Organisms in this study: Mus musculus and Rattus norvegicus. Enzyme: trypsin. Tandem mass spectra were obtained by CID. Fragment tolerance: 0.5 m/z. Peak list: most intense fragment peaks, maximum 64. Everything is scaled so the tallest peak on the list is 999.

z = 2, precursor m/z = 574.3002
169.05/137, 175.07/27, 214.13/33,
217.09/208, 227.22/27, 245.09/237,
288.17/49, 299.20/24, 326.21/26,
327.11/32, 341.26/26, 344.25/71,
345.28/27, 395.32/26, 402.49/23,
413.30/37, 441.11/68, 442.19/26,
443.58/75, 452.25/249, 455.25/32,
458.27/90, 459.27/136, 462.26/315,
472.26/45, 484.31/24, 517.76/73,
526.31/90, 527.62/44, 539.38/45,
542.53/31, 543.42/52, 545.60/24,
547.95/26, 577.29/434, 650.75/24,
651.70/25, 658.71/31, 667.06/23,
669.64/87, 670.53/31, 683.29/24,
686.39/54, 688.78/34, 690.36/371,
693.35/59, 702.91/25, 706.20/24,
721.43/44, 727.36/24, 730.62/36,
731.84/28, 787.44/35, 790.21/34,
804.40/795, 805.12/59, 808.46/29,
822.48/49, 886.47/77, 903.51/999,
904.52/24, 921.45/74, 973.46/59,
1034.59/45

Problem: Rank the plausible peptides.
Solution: LMVNLDC(+71.04)IR, probability 0.90

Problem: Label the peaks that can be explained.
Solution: 175.07 -> y1+ +R, 288.17 -> y2+ +I, 462.26 -> y3+ +C(+71.04), 577.29 -> y4+ +D, 690.36 -> y5+ +L, 804.40 -> y6+ +N, 903.51 -> y7+ +V, 452.25 -> y7++, 1034.59 -> y8+ +M, 517.76 -> y8++, 245.09 -> b2+ +LM, 344.25 -> b3+ +V, 458.27 -> b4+ +N, 686.39 -> b6+ +LD, 973.46 -> b8+ +C(+71.04)I, 787.44 -> y6-NH3+, 886.47 -> y7-NH3+, 227.22 -> b2-H2O+, 326.21 -> b3-H2O+, 217.09 -> a2+, 904.52 -> y7+ 13C

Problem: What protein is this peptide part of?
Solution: Neurexin-3 (Nrxn3, Q6P9K9, Mus musculus), residues 745 to 753 (not unique: other genes encoding it, 3).